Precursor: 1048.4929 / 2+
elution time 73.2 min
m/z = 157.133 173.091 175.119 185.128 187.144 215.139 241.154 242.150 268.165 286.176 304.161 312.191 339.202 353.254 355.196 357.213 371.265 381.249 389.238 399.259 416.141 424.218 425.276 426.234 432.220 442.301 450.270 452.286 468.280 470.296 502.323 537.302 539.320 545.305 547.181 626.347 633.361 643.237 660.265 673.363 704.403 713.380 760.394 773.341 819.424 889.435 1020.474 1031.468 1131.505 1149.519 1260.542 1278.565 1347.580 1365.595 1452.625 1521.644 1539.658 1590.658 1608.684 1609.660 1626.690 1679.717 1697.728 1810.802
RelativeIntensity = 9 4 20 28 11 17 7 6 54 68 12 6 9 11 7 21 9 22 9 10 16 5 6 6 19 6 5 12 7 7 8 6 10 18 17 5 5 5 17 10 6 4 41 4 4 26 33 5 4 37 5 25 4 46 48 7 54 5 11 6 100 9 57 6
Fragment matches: 175.119 is y1 | 304.161 is y2 | 432.220 is y3 | 545.305 is y4 | 673.363 is y5 | 760.394 is y6 | 889.435 is y7 | 1020.474 is y8 | 1149.519 is y9 | 1278.565 is y10 | 1365.595 is y11 | 1452.625 is y12 | 1539.658 is y13 | 1626.690 is y14 | 1697.728 is y15 | 1810.802 is y16 | 185.128 is b2 | 286.176 is b3 | 399.259 is b4 | 470.296 is b5 | 1131.505 is y9-H2O | 1260.542 is y10-H2O | 1347.580 is y11-H2O | 1521.644 is y13-H2O | 1608.684 is y14-H2O | 1609.660 is y14-NH3 | 1679.717 is y15-H2O | 268.165 is b3-H2O | 381.249 is b4-H2O | 452.286 is b5-H2O | 539.320 is b6-H2O | 626.347 is b7-H2O | 713.380 is b8-H2O | 157.133 is a2 | 371.265 is a4 | 442.301 is a5 | 173.091 is AT internal | 187.144 is TL-CO internal | 215.139 is TL internal | 242.150 is QL internal | 357.213 is ATLA internal
Assignment: LATLASSSSEEMESQLQER
Confidence in the match: very strong
Not ruled out: none
Modified residues: none
Calculated monoisotopic mass: 2094.9739 Da
Error: -1.3 ppm
Explained intensity: 83%
Backbone bonds with an ion: 17 of 18
Measured neutral mass: 2094.971 Da

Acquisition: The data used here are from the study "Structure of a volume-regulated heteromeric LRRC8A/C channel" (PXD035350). Organisms in this study: Homo sapiens and Mus musculus. Affinity-purified LRRC8A/C volume-regulated anion channel complexes from HEK293 cells (endogenous or overexpressed) were analysed by targeted mass spectrometry. Heavy-labelled reference peptides were used to determine the absolute ratio of LRRC8A to LRRC8C subunits. Protease used: trypsin. The instrument used was Orbitrap Exploris 480.